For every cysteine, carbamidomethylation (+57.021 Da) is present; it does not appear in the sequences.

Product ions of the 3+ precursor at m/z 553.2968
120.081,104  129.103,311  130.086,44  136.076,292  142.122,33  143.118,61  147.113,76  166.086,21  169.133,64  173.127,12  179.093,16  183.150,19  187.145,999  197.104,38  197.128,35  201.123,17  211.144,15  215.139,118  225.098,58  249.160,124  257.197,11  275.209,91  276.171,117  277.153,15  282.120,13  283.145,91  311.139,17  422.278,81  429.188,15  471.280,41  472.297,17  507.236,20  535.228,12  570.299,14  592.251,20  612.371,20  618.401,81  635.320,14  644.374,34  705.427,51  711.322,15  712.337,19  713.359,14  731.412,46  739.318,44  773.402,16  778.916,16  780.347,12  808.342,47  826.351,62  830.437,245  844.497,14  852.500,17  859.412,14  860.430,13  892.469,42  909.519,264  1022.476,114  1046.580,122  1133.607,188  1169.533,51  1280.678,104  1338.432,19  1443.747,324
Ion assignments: y1 +K 147.11 | y2 +K 275.21 | y3 +F 422.28 | y5 +PV 618.40 | y6 +S 705.43 | y7 +F 852.50 | y8 +G 909.52 | y9 +H 1046.58 | y10 +S 1133.61 | y11 +F 1280.68 | y12 +Y 1443.75 | y13 2+ +L 778.92 | b2 +TL 215.14 | y1-H2O 129.10 | y1-NH3 130.09 | y2-H2O 257.20 | b2-H2O 197.13 | b9-H2O 1022.48 | a2 187.15 | int SH-CO 197.10 | int SH 225.10 | int LY-CO 249.16 | int FK 276.17 | int LY 277.15 | int SHG 282.12 | int YF-CO 283.15 | int YF 311.14 | int FSHG 429.19 | int YFSH 535.23 | Imm-F 120.08 | Imm-Y 136.08
Assignment: TLYFSHGFSPVFKK
Est. probability: 99%
Elemental formula: C82H116N18O19; Theoretical neutral mass: 1656.8664 Da; Precursor mass error: +1.3 ppm; Matched intensity: 78%; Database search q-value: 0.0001; Source protein: Ketol-acid reductoisomerase, mitochondrial (BJF96_g7234, A0A2J8BXJ1); Residues: 173-186; Species: Verticillium dahliae

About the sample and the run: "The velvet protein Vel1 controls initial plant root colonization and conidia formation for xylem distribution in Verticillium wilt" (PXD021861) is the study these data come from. This sample is of Verticillium dahliae JR2 origin. The sample: strain: JR2; material: mycelium; medium: potato dextrose medium; time: 72 h growth; extract: GFP-Trap affinity pull-down. Protease: trypsin. The measurements were made on Q Exactive HF. Note that fragments of known charge are reported as if singly charged.